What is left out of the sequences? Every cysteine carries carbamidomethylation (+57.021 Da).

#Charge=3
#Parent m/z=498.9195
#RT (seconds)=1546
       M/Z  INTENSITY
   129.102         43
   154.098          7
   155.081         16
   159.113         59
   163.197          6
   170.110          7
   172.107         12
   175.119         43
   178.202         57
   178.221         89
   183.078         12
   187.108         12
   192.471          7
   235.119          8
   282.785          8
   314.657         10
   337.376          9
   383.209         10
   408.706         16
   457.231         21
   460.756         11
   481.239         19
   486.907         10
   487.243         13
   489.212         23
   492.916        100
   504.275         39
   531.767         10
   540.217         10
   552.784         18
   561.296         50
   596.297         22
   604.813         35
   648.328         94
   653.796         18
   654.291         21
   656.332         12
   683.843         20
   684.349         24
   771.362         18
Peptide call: QASSNSLRGQGSFR - very strong, 99%
Share of listed intensity explained: 47% | Protein match: Complement component C9 (C9, F7GRY2) | Protein's organism: Macaca mulatta | Precursor neutral mass: 1493.737 Da
What each peak is:
parent-18^3+: 492.916
y12^2+: 648.328
y10^2+: 561.296
y1: 175.119
y9^2+: 504.275
y11^2+: 604.813
y13^2+ iso1: 684.349
y11-17^2+: 596.297
y13^2+: 683.843
y10-17^2+: 552.784
b2-17: 183.078
a2: 172.107
y8^2+: 460.756

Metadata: The sample under study is from Macaca mulatta. Sample conditions: material: depleted plasma; health: cortical injury of primary motor cortex; time: 14 days after injury (before second infusion). Proteolytic enzyme: trypsin. The instrument in this experiment was Orbitrap Fusion Lumos; ions were fragmented by HCD.